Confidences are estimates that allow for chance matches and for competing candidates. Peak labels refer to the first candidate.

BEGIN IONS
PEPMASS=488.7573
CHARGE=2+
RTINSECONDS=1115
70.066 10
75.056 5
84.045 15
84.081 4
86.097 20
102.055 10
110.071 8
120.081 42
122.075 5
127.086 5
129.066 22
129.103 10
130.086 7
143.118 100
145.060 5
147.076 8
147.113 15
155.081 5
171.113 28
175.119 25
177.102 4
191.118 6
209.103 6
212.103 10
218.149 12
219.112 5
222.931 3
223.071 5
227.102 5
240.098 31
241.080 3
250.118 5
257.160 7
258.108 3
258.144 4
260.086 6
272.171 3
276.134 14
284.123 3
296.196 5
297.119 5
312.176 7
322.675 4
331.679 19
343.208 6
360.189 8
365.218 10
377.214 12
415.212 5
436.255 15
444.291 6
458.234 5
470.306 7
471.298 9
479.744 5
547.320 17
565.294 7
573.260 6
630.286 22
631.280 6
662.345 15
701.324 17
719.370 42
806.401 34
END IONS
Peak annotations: 86.097 [imm L/I], 143.118 [a2], 145.060 [int SG], 171.113 [b2], 175.119 [y1], 258.144 [b3], 260.086 [int SGD], 322.675 [y6-18(2+)], 331.679 [y6(2+)], 360.189 [y7(2+)], 377.214 [y3], 479.744 [precursor-18(2+)], 547.320 [y5], 662.345 [y6], 719.370 [y7], 806.401 [y8]
Putative peptide: GISGDGITTR
ID confidence: confident, 99%
Formula: C39H69N13O16; Calculated monoisotopic mass: 975.4985 Da; Bonds covered: 6 of 9; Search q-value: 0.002; Protein: Cellulase (PSYICH_LOCUS12402, A0A9P0CYL9); Protein positions: 31-40; Protein's organism: Psylliodes chrysocephalus; Precursor neutral mass: 975.500 Da

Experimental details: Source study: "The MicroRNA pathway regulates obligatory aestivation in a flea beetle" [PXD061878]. Species sampled: Psylliodes chrysocephalus. Sample conditions: material: whole body, adult females (pool of 4). enzyme=trypsin. The spectra come from Q Exactive, and fragmentation was by HCD.